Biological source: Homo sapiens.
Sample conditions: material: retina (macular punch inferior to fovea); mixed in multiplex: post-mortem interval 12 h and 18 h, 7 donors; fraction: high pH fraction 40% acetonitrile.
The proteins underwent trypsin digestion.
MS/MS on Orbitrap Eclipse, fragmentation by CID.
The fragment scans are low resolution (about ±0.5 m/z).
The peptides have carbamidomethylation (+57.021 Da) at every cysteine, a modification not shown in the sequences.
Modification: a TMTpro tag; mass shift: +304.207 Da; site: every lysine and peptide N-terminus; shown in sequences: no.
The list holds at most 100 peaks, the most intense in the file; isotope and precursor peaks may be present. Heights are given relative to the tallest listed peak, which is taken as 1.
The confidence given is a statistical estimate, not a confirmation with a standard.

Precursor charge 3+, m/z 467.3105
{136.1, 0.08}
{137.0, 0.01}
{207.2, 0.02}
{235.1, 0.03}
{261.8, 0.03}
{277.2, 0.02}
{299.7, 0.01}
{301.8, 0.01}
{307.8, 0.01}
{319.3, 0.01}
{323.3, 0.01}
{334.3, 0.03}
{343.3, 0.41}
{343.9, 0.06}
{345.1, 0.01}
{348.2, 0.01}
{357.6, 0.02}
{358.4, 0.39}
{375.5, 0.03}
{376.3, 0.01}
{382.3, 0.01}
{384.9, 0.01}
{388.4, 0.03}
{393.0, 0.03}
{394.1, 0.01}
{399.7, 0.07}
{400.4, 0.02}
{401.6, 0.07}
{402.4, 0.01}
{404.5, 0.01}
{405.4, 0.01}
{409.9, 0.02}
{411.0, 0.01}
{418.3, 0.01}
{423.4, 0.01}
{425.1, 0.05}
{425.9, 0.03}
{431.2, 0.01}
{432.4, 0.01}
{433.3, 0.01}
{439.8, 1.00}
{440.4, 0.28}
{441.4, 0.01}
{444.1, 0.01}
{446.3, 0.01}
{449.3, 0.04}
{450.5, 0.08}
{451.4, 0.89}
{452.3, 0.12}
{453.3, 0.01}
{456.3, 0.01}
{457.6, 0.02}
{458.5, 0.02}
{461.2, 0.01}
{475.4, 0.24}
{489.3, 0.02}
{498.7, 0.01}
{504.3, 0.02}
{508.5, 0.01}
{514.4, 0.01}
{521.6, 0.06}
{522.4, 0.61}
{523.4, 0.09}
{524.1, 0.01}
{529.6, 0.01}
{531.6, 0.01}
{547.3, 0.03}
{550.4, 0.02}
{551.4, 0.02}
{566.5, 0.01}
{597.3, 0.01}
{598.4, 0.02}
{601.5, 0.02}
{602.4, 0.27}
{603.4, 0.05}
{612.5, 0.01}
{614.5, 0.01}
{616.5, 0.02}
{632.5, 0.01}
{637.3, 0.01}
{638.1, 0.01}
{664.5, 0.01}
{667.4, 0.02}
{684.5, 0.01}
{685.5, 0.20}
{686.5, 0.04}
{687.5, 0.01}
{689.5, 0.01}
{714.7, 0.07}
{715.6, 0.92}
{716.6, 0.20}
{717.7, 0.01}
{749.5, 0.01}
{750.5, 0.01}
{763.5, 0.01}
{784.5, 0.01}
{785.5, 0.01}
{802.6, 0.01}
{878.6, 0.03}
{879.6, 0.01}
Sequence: VVLVSFK
Confidence: highly likely, 90%
Next best: LLLASFK (less likely, 5%)
More than one sequence is compatible with the scan.
Mods: only the fixed ones | Chemical formula: C55[13C]14H116N10[15N]4O15 | Monoisotopic mass: 1398.9096 Da | Share of listed intensity explained: 51% | Bonds covered: 3 of 6 | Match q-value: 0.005 | Protein match: Ceramide-1-phosphate transfer protein (CPTP, Q5TA50) | Residues: 12-18 | Protein's organism: Homo sapiens | Stretches of unproven order: V1-V2, L3-V4, S5-F6
Peak labels (first sequence): y1 (451.4) | y3 (685.5) | y3^2 (343.3) | y5^2 (449.3) | b4 (715.6) | b4^2 (358.4) | y5-18^2 (440.4) | a2 or b6^2 (475.4) | y1 iso1 (452.3) | y3 iso1 (686.5) | b4 iso1 (716.6)